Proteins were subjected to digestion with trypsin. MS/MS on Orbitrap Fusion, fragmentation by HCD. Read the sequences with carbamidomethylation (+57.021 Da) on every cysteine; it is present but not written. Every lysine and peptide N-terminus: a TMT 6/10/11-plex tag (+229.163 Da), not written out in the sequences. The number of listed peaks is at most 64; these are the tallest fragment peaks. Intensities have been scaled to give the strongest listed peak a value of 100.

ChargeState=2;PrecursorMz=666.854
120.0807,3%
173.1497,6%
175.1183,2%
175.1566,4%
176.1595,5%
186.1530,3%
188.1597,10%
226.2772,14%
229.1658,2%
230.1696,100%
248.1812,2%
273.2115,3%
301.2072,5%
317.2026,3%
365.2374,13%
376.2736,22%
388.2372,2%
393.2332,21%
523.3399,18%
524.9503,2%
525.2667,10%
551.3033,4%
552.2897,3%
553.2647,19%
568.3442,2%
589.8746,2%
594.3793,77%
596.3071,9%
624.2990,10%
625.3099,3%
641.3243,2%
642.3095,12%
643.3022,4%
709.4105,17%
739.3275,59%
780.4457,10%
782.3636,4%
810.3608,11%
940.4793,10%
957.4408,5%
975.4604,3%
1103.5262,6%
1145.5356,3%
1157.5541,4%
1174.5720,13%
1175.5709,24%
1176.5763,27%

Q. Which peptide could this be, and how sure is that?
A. YCAN[Deamidated]AFK
Certainty: 0.99

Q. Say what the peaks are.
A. 376.2736 [y1+], 523.3399 [y2+], 594.3793 [y3+], 709.4105 [y4+], 780.4457 [y5+], 940.4793 [y6+], 393.2332 [b1+], 553.2647 [b2+], 624.2990 [b3+], 739.3275 [b4+], 810.3608 [b5+], 957.4408 [b6+], 365.2374 [a1+], 525.2667 [a2+], 596.3071 [a3+], 120.0807 [immonium F], 230.1696 [cleaved tag]

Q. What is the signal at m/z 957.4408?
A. m/z 957.4408 is assigned as b6+, that is, the first 6 residues (YCANAF), charge 1+.

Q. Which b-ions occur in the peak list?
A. b1, b2, b3, b4, b5 and b6.